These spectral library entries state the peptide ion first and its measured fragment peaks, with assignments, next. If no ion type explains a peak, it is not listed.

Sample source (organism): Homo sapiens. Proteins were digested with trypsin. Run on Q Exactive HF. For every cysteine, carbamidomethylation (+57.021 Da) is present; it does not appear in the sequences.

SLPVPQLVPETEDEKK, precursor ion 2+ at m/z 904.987
147.113 / 10 <y1>
169.133 / 42 <PV-CO internal>
173.128 / 18 <a2>
197.128 / 24 <PV internal>
198.124 / 4 <PQ-CO internal>
201.123 / 19 <b2>
226.119 / 48 <PQ internal>
298.177 / 38 <b3>
339.203 / 47 <PQL internal>
397.246 / 5 <b4>
404.252 / 4 <y3>
438.270 / 38 <VPQL internal>
701.265 / 5 <PETEDE internal>
706.865 / 10 <y12++>
749.363 / 6 <y6>
975.463 / 100 <y8>
1074.536 / 21 <y9>
1187.614 / 20 <y10>
1412.722 / 65 <y12>
1511.775 / 4 <y13>
Conf.: very strong, 99%

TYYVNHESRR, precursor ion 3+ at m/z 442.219
158.092 / 2 <y1-NH3>
175.120 / 20 <y1>
235.145 / 11 <YV-CO internal>
237.124 / 100 <a2>
252.109 / 2 <NH internal>
263.141 / 3 <YV internal>
265.119 / 7 <b2>
267.111 / 2 <HE internal>
299.139 / 4 <YY-CO internal>
327.134 / 2 <YY internal>
391.189 / 3 <y6-NH3++>
399.704 / 8 <y6++>
418.252 / 6 <y3>
449.237 / 10 <y7++>
514.245 / 2 <YVNH internal>
522.257 / 7 <y8-NH3++>
530.270 / 3 <y4-NH3>
530.771 / 39 <y8++>
547.299 / 2 <y4>
612.303 / 8 <y9++>
667.330 / 3 <y5-NH3>
781.369 / 7 <y6-NH3>
Conf.: very strong, 99%

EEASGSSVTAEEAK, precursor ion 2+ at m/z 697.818
147.112 / 13 <y1>
159.076 / 16 <AS internal>
201.087 / 8 <EA internal>
218.150 / 27 <y2>
231.097 / 67 <a2>
241.082 / 58 <b2-H2O>
259.093 / 58 <b2>
312.119 / 47 <b3-H2O>
329.181 / 25 <y3-H2O>
330.129 / 25 <b3>
347.192 / 18 <y3>
399.150 / 21 <b4-H2O>
431.175 / 11 <TAEE internal>
456.171 / 10 <b5-H2O>
458.223 / 9 <y4-H2O>
476.235 / 29 <y4>
547.272 / 39 <y5>
648.319 / 100 <y6>
747.388 / 38 <y7>
834.420 / 65 <y8>
921.451 / 41 <y9>
978.474 / 92 <y10>
1065.507 / 75 <y11>
1118.535 / 12 <y12-H2O>
1136.542 / 59 <y12>
Conf.: very strong, 99%